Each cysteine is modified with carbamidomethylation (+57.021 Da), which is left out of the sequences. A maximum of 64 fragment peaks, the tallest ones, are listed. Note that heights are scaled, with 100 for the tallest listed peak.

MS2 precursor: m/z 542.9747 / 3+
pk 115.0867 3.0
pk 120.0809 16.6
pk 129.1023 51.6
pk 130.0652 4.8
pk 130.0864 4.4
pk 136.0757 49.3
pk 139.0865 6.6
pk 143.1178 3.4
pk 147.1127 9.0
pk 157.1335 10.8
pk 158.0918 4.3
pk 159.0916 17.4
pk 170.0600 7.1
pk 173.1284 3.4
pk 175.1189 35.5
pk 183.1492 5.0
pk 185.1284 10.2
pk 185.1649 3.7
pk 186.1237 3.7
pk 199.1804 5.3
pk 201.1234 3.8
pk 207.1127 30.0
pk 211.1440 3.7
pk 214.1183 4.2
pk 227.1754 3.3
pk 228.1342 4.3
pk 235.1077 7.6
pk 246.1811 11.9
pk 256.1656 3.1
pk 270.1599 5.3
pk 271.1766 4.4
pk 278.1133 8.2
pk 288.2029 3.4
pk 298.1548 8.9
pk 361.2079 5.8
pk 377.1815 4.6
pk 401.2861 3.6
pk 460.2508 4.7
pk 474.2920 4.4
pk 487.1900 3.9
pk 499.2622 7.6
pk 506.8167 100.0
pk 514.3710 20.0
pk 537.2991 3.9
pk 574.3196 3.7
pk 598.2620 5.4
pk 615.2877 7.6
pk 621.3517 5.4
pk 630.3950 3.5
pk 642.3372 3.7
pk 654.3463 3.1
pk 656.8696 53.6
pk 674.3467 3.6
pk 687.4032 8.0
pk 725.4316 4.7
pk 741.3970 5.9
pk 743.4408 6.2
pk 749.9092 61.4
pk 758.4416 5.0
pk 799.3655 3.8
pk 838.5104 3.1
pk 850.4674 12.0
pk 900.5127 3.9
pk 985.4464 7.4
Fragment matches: {"y1": 175.1189, "y2": 288.2029, "y3": 401.2861, "y4": 514.3710, "y6": 743.4408, "y8²⁺": 506.8167, "y10²⁺": 621.3517, "y11²⁺": 656.8696, "y12²⁺": 749.9092, "b2²⁺": 158.0918, "b5": 615.2877, "y2-NH3": 271.1766, "y6-H2O": 725.4316, "y12-NH3²⁺": 741.3970, "b2-NH3": 298.1548, "b5-NH3": 598.2620, "p-NH3³⁺": 537.2991, "internal-LL-CO": 199.1804, "internal-LL": 227.1754, "internal-WAND": 487.1900, "internal-NDIR": 499.2622, "imm(W)": 159.0916}
Best candidate: KWANDIRNDLLIR
Estimated probability: 0.99
PTMs: none
Formula: C72H119N23O20
Error: +1.3 ppm
Explained intensity: 51%
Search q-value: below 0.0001
Protein match: Lipoprotein (VSAL_II0370, B6EQZ4)
Location: 78-90
Taxon: Aliivibrio salmonicida

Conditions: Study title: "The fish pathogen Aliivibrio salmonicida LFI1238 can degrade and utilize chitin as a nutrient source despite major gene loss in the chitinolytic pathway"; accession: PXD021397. Organism(s): Aliivibrio salmonicida LFI1238. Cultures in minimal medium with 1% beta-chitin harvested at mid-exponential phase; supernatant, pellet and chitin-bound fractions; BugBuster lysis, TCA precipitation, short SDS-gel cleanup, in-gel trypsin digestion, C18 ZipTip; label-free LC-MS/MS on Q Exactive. Sample conditions: strain: LFI1238; medium: minimal medium with 1% beta-chitin as sole carbon source; time: mid-exponential phase. Protease: trypsin. Data were collected with HCD fragmentation on Q Exactive.